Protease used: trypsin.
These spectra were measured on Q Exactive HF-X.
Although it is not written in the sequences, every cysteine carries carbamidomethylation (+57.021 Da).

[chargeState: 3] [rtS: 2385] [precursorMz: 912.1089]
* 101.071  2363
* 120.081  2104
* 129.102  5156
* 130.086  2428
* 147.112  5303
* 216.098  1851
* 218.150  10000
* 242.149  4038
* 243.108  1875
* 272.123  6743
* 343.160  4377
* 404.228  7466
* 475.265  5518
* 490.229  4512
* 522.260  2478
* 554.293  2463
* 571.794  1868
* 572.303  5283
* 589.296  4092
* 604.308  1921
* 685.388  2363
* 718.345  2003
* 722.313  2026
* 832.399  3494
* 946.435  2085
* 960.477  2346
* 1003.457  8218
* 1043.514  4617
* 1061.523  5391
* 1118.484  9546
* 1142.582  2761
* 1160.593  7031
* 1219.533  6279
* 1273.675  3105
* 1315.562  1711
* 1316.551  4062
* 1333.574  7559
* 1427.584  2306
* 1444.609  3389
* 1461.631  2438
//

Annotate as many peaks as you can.
147.11 (y1), 218.15 (y2), 404.23 (y3), 475.27 (y4), 604.31 (y5), 718.35 (y6), 832.40 (y7), 946.44 (y8), 1003.46 (y9), 1118.48 (y10), 1219.53 (y11), 1333.57 (y12), 1461.63 (y13), 272.12 (b3), 343.16 (b4), 490.23 (b5), 589.30 (b6), 960.48 (b9), 1061.52 (b10), 1160.59 (b11), 1273.68 (b12), 129.10 (y1-H2O), 130.09 (y1-NH3), 1315.56 (y12-H2O), 1316.55 (y12-NH3), 1444.61 (y13-NH3), 722.31 (y13-H2O++), 1043.51 (b10-H2O), 522.26 (b10-H2O++), 1142.58 (b11-H2O), 571.79 (b11-H2O++), 216.10 (int. NT), 242.15 (int. IQ), 243.11 (int. QN), 101.07 (imm(Q)), 120.08 (imm(F))

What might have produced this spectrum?
GDVAFVKDQTVIQNTDGNNNEAWAK, 99%

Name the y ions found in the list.
y1, y2, y3, y4, y5, y6, y7, y8, y9, y10, y11, y12 and y13.

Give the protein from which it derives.
Serotransferrin (TF, Q29443, Bos taurus), residues 554 to 578.

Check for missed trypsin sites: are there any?
Uncut after K7; total 1.

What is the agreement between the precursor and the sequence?
The error is +2.0 ppm relative to the theoretical m/z of 912.1071.